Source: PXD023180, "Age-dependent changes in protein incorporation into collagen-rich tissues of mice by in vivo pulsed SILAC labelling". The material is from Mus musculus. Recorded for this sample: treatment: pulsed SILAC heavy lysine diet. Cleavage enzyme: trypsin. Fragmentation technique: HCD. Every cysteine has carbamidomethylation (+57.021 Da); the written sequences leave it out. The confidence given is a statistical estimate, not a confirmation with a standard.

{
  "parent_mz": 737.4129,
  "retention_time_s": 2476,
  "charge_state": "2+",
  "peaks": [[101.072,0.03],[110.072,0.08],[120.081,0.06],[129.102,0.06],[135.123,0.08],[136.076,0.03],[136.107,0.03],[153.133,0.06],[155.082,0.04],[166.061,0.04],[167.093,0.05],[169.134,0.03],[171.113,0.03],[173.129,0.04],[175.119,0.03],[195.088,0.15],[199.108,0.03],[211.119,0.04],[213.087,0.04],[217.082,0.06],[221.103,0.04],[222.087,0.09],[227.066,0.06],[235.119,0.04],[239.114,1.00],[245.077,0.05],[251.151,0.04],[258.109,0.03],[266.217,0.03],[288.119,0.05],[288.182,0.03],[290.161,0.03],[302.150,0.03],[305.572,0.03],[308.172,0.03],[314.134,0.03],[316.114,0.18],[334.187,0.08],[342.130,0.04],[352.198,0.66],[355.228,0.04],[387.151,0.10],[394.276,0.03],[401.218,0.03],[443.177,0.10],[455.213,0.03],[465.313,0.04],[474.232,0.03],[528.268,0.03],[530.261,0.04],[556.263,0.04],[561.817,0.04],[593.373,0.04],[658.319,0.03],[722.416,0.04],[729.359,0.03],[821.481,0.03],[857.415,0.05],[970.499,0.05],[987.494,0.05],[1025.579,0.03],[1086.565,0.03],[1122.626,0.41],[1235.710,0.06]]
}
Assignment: THLPGFVEQAGALK[+6.0201] (99%)
Modified residues: a heavy SILAC label on K14 | Molecular formula: C61[13C]6H106N18O19 | Calculated mass: 1472.8083 Da | Mass error: +2.0 ppm | Protein match: Peroxiredoxin-5, mitochondrial (Prdx5, P99029) | Position in protein: 99-112 | Order taken from the database: T1-H2, G5-F6, G11-A12
Peak identities: {"imm Q": 101.072, "imm H": 110.072, "imm F": 120.081, "y1-H2O": 135.123, "y1-NH3": 136.107, "y1": 153.133, "int PG": 155.082, "a2": 211.119, "b2-H2O": 221.103, "b2": 239.114, "int HL": 251.151, "int EQ": 258.109, "y2": 266.217, "int PGF": 302.150, "b3-H2O": 334.187, "b3": 352.198, "y4": 394.276, "int PGFV": 401.218, "y5": 465.313, "int PGFVE": 530.261, "y11²⁺": 561.817, "y6": 593.373, "int PGFVEQ": 658.319, "y7": 722.416, "y8": 821.481, "y10": 1025.579, "y11": 1122.626, "y12": 1235.710}